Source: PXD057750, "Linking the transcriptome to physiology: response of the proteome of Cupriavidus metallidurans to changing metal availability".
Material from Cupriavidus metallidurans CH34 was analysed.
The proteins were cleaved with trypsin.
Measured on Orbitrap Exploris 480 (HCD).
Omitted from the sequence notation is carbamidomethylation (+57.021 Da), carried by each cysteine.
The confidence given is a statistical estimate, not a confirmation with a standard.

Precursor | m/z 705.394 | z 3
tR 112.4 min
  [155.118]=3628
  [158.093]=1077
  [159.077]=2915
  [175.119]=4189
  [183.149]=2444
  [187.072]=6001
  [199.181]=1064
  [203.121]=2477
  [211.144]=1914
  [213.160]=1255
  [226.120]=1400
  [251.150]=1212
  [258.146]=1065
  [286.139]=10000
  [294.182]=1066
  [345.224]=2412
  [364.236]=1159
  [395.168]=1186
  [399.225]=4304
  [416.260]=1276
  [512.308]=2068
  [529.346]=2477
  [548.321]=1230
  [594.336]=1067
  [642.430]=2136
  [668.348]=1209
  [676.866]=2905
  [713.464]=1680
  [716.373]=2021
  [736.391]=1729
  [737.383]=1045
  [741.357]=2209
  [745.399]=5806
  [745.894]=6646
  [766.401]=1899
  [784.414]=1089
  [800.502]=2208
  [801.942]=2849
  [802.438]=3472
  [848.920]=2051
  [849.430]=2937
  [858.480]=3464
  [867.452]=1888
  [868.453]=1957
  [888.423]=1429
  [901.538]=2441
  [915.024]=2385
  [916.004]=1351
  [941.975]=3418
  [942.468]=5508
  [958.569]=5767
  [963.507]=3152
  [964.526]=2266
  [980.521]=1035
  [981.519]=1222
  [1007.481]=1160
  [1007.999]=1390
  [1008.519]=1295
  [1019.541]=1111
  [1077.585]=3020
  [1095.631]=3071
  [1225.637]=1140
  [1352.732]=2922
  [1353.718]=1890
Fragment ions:
158.093 → y1-NH3
159.077 → a2
175.119 → y1
187.072 → b2
213.160 → int VL
251.150 → int IH
258.146 → a3
286.139 → b3
345.224 → y3
364.236 → int LIH
395.168 → int HGAE
399.225 → b4
416.260 → y4
512.308 → b5
529.346 → y5
548.321 → y11++
642.430 → y6
668.348 → y14-NH3++
676.866 → y14++
713.464 → y7
736.391 → y15-H2O++
745.399 → y15++
745.894 → y15++ isotope
784.414 → b16-H2O++
800.502 → y8
801.942 → y16++
802.438 → y16++ isotope
858.480 → y17++
901.538 → y9
915.024 → y18++
958.569 → y10
1019.541 → b10
1095.631 → y11
1352.732 → y14
Potential peptides: {"DAVLLIHGAEHGTSAILALGR": 0.99}
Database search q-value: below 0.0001 | Species: Cupriavidus metallidurans